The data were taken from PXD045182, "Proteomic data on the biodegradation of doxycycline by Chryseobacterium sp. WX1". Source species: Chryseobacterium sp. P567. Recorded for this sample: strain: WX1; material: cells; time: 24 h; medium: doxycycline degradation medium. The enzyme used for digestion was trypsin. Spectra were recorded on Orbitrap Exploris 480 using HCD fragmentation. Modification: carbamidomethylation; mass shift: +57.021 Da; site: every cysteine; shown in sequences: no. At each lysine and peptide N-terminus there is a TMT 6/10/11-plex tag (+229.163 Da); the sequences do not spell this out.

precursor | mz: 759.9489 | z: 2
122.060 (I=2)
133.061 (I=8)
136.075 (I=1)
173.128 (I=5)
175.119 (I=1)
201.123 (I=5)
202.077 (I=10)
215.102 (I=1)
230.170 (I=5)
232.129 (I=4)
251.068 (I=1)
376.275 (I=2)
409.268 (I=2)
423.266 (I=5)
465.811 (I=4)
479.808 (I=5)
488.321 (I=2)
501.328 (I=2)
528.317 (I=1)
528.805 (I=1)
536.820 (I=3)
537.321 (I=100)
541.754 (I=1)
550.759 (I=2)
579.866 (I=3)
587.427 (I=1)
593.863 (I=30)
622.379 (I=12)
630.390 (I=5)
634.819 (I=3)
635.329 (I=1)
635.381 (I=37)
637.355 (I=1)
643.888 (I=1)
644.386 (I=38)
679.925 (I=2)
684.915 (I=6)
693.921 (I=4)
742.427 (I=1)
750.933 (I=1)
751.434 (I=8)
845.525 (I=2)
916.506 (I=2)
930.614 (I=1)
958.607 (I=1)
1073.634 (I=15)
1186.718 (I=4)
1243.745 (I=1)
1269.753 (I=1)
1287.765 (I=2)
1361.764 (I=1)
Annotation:
133.06  y_1
173.13  int(TV-CO)
201.12  int(TV)
215.10  y_2-NH3
230.17  intact tag
232.13  y_2
479.81  b_5²⁺
528.32  b_6-H2O²⁺
528.81  b_6-NH3²⁺
537.32  b_6²⁺
587.43  b_1
593.86  b_7²⁺
635.38  b_8-H2O²⁺
644.39  b_8²⁺
684.92  b_9-H2O²⁺
693.92  b_9²⁺
751.43  prec-NH3²⁺
845.53  b_4
930.61  a_5
958.61  b_5
1073.63  b_6
1186.72  b_7
1269.75  b_8-H2O
1287.77  b_8
Best match: KGSNLDLTVN
How sure: uncertain
Could also be: KGSNLDITVN - uncertain
Neutral mass: 1517.883 Da